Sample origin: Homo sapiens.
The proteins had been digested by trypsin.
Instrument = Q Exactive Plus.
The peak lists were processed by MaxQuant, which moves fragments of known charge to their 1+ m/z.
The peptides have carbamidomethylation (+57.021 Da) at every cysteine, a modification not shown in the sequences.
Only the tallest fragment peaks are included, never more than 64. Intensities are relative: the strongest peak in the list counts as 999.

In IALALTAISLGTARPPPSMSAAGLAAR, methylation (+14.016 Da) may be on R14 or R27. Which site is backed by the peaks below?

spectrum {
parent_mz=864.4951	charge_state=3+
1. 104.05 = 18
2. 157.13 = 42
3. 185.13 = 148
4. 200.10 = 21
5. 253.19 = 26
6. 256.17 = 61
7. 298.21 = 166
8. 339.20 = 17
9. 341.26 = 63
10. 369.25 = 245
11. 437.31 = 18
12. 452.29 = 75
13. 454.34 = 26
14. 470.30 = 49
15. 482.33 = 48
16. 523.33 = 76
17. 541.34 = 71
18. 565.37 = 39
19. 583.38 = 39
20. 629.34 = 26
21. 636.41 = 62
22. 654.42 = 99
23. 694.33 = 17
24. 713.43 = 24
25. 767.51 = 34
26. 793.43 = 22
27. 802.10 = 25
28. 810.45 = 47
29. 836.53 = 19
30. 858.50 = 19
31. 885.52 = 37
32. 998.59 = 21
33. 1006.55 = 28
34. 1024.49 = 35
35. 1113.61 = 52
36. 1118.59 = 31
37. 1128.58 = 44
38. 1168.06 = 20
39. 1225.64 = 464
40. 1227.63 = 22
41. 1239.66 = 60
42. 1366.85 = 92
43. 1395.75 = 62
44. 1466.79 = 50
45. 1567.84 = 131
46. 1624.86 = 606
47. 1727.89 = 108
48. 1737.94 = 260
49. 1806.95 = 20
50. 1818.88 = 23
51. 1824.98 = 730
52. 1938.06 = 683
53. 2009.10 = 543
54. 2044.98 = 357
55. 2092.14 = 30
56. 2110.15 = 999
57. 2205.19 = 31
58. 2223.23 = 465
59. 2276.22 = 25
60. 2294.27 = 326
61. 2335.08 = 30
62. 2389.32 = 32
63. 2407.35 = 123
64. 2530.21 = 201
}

Localization to R14 is in line with y12 at 1128.58, y13 at 1225.64 and b14 at 1366.85; localization to R27 is not. Localized to R14: IALALTAISLGTAR(+14.02)PPPSMSAAGLAAR.

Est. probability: 90%
Peak assignments: M immonium (104.05) | a2 (157.13) | b2 (185.13) | int AAG (200.10) | int ALA (256.17) | b3 (298.21) | a4 (341.26) | b4 (369.25) | a5 (454.34) | b5 (482.33) | b6-H2O (565.37) | b6 (583.38) | b7-H2O (636.41) | b7 (654.42) | b8 (767.51) | b9-H2O (836.53) | precursor-H2O 3+ (858.50) | y12 (1128.58) | y13 (1225.64) | b14 (1366.85) | y14 (1395.75) | y15 (1466.79) | y16 (1567.84) | y17 (1624.86) | y18 (1737.94) | y19 (1824.98) | y20 (1938.06) | y21 (2009.10) | y22-H2O (2092.14) | y22 (2110.15) | y23 (2223.23) | y24 (2294.27) | y25-H2O (2389.32) | y25 (2407.35)